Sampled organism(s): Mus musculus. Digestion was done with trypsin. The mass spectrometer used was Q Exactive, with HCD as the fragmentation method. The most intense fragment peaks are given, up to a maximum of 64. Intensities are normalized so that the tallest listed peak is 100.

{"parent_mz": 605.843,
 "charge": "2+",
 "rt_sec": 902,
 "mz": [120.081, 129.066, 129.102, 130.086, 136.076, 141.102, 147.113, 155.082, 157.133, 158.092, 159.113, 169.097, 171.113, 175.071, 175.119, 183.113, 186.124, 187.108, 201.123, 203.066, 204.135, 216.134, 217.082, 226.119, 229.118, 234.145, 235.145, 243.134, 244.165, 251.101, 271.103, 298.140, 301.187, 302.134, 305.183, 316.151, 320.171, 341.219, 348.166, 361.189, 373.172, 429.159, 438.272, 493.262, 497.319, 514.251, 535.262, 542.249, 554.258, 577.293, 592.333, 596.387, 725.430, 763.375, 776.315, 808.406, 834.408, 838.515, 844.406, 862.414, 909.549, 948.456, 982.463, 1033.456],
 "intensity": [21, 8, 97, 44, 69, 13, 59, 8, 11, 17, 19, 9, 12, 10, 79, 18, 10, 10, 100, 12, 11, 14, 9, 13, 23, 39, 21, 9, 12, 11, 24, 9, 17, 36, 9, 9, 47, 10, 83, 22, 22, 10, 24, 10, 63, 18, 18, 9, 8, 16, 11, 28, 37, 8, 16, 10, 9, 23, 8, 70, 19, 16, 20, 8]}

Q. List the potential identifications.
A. SDVALEVPPKR
Confidence in the match: 99%

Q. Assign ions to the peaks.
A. 175.119 -> y1; 497.319 -> y4; 725.430 -> y6; 302.134 -> b3; 596.387 -> y5; 838.515 -> y7; 373.172 -> b4; 909.549 -> y8; 158.092 -> y1-NH3; 203.066 -> b2; 175.071 -> a2
Probable co-eluting peptide: DLSSSDLSTASK [z=2] - 147.113 -> y1; 229.118 -> b2; 234.145 -> y2; 305.183 -> y3; 316.151 -> b3; 493.262 -> y5; 808.406 -> y8; 982.463 -> y10